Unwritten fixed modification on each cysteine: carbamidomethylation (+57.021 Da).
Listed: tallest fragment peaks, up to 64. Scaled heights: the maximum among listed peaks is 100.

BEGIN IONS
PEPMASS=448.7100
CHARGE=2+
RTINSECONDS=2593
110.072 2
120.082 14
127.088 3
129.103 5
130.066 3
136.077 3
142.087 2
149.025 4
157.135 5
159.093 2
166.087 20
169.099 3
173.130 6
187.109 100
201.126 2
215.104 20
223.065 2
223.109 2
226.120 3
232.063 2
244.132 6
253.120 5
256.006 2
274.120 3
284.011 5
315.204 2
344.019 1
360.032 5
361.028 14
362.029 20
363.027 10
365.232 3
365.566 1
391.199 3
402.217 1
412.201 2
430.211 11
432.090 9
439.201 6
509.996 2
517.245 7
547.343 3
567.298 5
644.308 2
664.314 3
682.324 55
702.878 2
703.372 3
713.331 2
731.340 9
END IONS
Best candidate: DVDKWSF
Conf.: fairly confident
Modifications: none
Theoretical neutral mass: 895.4076 Da
Precursor mass error: -2.4 ppm
Neutral mass: 895.405 Da
Order not shown by the fragments: none
Fragment matches: 187.109 -> a2; 682.324 -> y5; 215.104 -> b2; 166.087 -> y1; 120.082 -> F immonium; 430.211 -> int DKW; 731.340 -> b6; 517.245 -> int DKWS; 439.201 -> y3; 244.132 -> int DK; 253.120 -> y2; 567.298 -> y4; 664.314 -> y5-H2O; 274.120 -> int WS; 391.199 -> y6 2+; 159.093 -> W immonium; 644.308 -> b5; 713.331 -> b6-H2O; 402.217 -> int KWS

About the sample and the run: Sample origin: Homo sapiens. Fragmentation = HCD.